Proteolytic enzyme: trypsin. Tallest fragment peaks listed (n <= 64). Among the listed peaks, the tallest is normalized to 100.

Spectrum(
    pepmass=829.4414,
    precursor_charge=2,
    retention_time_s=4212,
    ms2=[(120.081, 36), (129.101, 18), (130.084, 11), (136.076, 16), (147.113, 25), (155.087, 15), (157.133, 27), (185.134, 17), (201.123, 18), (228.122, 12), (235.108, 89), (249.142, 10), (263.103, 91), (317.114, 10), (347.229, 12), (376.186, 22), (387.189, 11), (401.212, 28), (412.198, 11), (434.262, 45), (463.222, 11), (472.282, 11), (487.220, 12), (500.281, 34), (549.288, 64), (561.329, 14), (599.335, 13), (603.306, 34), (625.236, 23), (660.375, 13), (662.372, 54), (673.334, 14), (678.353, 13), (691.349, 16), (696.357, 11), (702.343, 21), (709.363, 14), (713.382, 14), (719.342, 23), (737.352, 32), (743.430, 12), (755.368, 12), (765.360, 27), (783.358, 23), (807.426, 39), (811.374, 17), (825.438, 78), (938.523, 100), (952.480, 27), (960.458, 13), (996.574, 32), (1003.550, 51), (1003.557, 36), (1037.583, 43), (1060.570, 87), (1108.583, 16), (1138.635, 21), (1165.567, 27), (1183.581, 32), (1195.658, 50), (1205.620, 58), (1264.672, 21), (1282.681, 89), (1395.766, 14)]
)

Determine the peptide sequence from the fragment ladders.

The precursor ion at m/z 829.4414 carries charge 2+, so its neutral mass is 1656.868 Da.

y series, C-terminal residue first, counted from water plus a proton (19.018):
y1 147.113: +128.095 = K
y3 347.229: +200.116 = a mass that would fit L/I + S, or T + V
y4 434.262: +87.033 = S
y5 549.288: +115.026 = perhaps D
y6 662.372: +113.084 = L/I
y7 825.438: +163.066 = Y
y8 938.523: +113.085 = L/I
y9 1037.583: +99.060 = V
y10 1138.635: +101.052 = T
y11 1195.658: +57.023 = G
y12 1282.681: +87.023 = S
y13 1395.766: +113.085 = L/I
From the end of the y ladder to the whole peptide (MH+): 262.11 = a mass that would fit D + F

b ions in order from the N-terminus, measured from a proton (1.007):
b2 263.103: +262.096 = a mass that would fit D + F, or M + M
b3 376.186: +113.083 = L/I
b4 463.222: +87.036 = S

Putting the steps together: [262.096 Da]LSGTVLYL[115.026 Da]S[200.116 Da]K. This is not a full sequence. I and L are not distinguished.

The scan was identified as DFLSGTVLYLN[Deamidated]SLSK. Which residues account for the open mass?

262.096: DF, 262.095 by calculation
115.026: N[Deamidated], 115.027 by calculation
200.116: LS, 200.116 by calculation
Calculated mass 1656.861 Da; observed 1656.868 Da.

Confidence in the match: very strong, 99%
Fragment ions: 938.523 = y8; 263.103 = b2; 1282.681 = y12; 235.108 = a2; 825.438 = y7; 549.288 = y5; 662.372 = y6; 1195.658 = y11; 434.262 = y4; 1037.583 = y9; 807.426 = y7-H2O; 120.081 = imm. F; 147.113 = y1; 376.186 = b3; 1138.635 = y10; 702.343 = b7-H2O; 1264.672 = y12-H2O; 129.101 = y1-H2O; 201.123 = int LS; 136.076 = imm. Y; 1395.766 = y13; 347.229 = y3; 130.084 = y1-NH3; 463.222 = b4